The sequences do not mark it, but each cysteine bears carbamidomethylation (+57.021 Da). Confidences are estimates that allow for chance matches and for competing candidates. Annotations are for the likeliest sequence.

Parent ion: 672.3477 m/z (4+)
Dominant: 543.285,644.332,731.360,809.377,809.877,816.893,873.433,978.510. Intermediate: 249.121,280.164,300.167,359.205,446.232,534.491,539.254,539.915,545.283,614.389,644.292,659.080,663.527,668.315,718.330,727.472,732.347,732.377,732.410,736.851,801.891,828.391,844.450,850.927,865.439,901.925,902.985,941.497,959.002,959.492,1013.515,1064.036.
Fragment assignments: 359.205 is y3 +SPR | 446.232 is y4 +S | 543.285 is y5 +P | 644.332 is y6 +T | 731.360 is y7 +S | 844.450 is y8 +L | 941.497 is y9 +P | 816.893 is b15 2+ | 873.433 is b16 2+ +L | 978.510 is b18 2+ +PL | 1013.515 is b19-NH3 2+ | 1064.036 is b20-NH3 2+
Rank 1: LGTLAQLHASHCLDDLPLSTPSSPR
Certainty: strong
Modified residues: only the fixed ones
Elemental formula: C115H188N34O38S
Error: +2.7 ppm
Explained intensity: 50%
Backbone bonds with an ion: 8 of 24
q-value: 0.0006
Protein match: Zinc finger FYVE domain-containing protein 26 (ZFYVE26, Q68DK2)
Location: 1253-1277
Organism: Homo sapiens
Neutral mass: 2685.362 Da

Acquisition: Source species: Homo sapiens. The sample: material: esophagogastric junction tissue. Proteolytic enzyme: trypsin. Instrument: autoflex.